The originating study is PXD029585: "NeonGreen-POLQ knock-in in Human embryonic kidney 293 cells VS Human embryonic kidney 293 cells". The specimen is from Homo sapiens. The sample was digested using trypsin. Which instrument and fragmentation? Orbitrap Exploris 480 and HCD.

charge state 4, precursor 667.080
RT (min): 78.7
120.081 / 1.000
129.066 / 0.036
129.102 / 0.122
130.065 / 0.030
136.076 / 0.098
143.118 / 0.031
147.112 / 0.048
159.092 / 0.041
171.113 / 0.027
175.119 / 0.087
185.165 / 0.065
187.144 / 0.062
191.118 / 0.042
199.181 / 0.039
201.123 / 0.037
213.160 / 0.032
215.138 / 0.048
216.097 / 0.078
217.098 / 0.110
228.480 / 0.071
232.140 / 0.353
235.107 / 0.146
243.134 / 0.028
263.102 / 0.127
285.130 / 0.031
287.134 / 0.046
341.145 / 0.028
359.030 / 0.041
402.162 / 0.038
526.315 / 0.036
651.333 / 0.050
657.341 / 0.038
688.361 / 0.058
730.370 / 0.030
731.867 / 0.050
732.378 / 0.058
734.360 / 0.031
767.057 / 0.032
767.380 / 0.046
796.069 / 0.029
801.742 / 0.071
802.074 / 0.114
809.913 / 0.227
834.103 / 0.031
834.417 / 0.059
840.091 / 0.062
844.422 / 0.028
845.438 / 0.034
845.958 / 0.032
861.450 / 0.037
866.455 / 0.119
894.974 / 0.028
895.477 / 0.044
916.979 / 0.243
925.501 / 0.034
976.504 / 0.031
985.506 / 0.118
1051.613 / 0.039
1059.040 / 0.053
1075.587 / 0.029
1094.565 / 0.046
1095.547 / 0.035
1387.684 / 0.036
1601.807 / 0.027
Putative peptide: FDSQAFHTIGVEFLNRDLEVDGR
Probability: 99%
Lower-ranked matches: nothing close
PTMs: none | Elemental formula: C118H177N33O38 | Monoisotopic mass: 2664.2932 Da | Share of listed intensity explained: 65% | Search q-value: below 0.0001 | Protein match: Ras-related protein Rab-9B (RAB9B, Q9NP90) | Protein positions: 32-54 | Taxon: Homo sapiens
Identified fragments:
m/z 120.081: Imm-F
m/z 232.140: y2
m/z 916.979: y16^2
m/z 809.913: y14^2
m/z 235.107: a2
m/z 263.102: b2
m/z 866.455: y15^2
m/z 985.506: y17^2
m/z 802.074: y21^3 iso1
m/z 175.119: y1
m/z 216.097: internal-SQ
m/z 801.742: y21^3
m/z 187.144: internal-TI-CO
m/z 688.361: y6
m/z 1059.040: y18^2
m/z 731.867: y12^2
m/z 215.138: internal-TI
m/z 1094.565: y19^2
m/z 287.134: internal-SQA
m/z 657.341: y17^3
m/z 402.162: internal-DSQA
m/z 976.504: y17-H2O^2
m/z 143.118: internal-IG-CO
m/z 243.134: internal-LE
m/z 171.113: internal-IG